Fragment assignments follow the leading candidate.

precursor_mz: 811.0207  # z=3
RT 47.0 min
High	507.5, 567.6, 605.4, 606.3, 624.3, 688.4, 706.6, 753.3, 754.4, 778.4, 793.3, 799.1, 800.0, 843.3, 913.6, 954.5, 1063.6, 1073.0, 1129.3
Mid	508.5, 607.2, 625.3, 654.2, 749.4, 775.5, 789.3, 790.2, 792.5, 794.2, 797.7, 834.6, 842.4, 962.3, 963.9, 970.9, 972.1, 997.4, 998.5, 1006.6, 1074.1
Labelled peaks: y4+ (507.5), y5+ +V (606.3), y6+ +M(ox) (753.3), b7+ (754.4), b16++ (913.6), b18++ +VS (1006.6), b19++ +N (1063.6), b20++ +M (1129.3), y17++ or b18-H2O++ (997.4), y4+ iso1 (508.5)
Best hit: SLTHTDVSSFQTMDQM(ox)VSNMR (confidence 55%); else SLTHTDVSSFQTM(ox)DQMVSNMR (confidence 25%)
The doubt is over which residue is modified.
Measured neutral mass: 2430.040 Da

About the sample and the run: This sample is of Homo sapiens origin. Proteolytic enzyme: trypsin. Note that the data were acquired on LTQ Orbitrap Velos with CID fragmentation. Fragment tolerance: 0.5 m/z.